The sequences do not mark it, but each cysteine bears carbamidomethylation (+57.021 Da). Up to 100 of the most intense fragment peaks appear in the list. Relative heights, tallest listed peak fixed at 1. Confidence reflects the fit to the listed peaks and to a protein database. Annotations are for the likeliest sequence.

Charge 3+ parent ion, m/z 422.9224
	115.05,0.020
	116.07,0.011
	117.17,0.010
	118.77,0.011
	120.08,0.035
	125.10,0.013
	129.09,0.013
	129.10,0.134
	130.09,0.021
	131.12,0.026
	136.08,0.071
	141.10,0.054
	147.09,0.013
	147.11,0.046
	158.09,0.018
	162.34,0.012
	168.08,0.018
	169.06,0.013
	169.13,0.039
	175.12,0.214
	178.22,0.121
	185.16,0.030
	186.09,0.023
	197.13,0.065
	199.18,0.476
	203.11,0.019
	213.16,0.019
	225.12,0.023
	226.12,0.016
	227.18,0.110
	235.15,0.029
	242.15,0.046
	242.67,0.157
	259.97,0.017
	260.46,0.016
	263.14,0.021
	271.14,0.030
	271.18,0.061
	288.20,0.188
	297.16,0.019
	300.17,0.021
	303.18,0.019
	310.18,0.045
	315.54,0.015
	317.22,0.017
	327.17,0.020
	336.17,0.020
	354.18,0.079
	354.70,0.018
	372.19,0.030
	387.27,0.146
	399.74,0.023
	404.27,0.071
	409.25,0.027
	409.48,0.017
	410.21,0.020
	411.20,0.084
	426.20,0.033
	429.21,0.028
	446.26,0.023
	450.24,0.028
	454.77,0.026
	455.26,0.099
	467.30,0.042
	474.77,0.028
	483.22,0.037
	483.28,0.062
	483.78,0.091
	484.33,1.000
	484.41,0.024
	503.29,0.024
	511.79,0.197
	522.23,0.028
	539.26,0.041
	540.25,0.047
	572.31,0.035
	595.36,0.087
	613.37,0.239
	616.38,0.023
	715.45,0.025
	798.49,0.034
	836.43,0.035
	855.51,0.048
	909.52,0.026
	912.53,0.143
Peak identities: y1-NH3 = 158.09; int(PV-CO) = 169.13; y1 = 175.12; int(VI-CO) = 185.16; int(QG) = 186.09; int(PV) = 197.13; a2 = 199.18; int(VI) = 213.16; b2 = 227.18; int(LQ) = 242.15; y4++ = 242.67; y2-NH3 = 271.18; y2 = 288.20; int(GK[GG]) = 300.17; int(K[GG]E-H2O) = 354.18; int(K[GG]E) = 372.19; y3 = 387.27; y4-NH3 = 467.30; y4 = 484.33; y8-H2O++ = 511.79; y5-H2O = 595.36; y5 = 613.37; y6 = 855.51; y7 = 912.53
Sequence: LLQGK[GG]EPVIR [0.99]
Molecular formula: C56H99N17O16
Calculated monoisotopic mass: 1265.7456 Da
Backbone bonds with an ion: 8 of 9
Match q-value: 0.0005
Protein: Lipase maturation factor 2 (LMF2, Q9BU23)
Stretches of unproven order: none

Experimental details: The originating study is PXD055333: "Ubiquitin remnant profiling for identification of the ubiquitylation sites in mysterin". The sample was prepared from Homo sapiens. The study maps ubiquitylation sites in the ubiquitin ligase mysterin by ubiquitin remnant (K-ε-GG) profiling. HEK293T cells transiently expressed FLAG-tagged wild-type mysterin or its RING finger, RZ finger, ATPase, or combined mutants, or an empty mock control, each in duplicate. Enzyme used for proteolysis: trypsin. Fragmentation by HCD; spectra measured on Orbitrap Fusion Lumos.